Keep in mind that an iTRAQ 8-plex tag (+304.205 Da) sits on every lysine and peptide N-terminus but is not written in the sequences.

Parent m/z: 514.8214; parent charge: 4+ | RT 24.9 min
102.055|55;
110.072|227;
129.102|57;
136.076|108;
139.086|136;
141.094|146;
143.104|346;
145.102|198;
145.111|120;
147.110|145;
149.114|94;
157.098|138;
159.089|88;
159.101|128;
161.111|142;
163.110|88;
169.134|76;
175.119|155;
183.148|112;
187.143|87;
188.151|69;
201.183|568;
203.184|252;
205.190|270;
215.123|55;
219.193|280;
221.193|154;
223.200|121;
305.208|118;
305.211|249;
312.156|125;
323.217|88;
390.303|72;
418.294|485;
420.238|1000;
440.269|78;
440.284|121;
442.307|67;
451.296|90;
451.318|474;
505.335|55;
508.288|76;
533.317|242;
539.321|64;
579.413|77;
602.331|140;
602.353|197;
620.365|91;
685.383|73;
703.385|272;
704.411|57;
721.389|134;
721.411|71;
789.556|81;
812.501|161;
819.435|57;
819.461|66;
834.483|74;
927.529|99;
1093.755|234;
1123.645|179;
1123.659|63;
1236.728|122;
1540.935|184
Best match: DISTLEPLKK
Estimated confidence: 0.85
Other contenders: DLSTIEPLKK (0.10)
These differ only by I and L, which have the same mass.
Share of listed intensity explained: 30%
Measured neutral mass: 2055.256 Da
Matched peaks for the first candidate:
- b1, 420.238
- y1, 451.318
- b4-H2O, 703.385
- whole tag, 305.211
- b2, 533.317
- y4, 1093.755
- b3-H2O, 602.353
- b3, 620.365
- b5, 834.483
- b4, 721.411
- y2++, 442.307
- a2, 505.335
- immonium E, 102.055

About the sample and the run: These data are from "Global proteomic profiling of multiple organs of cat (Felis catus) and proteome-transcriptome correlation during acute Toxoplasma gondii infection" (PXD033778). Organism(s): Felis catus. Sample details: time: 7 days post-infection. Proteins were cut into peptides with trypsin. The measurements were made on TripleTOF 5600.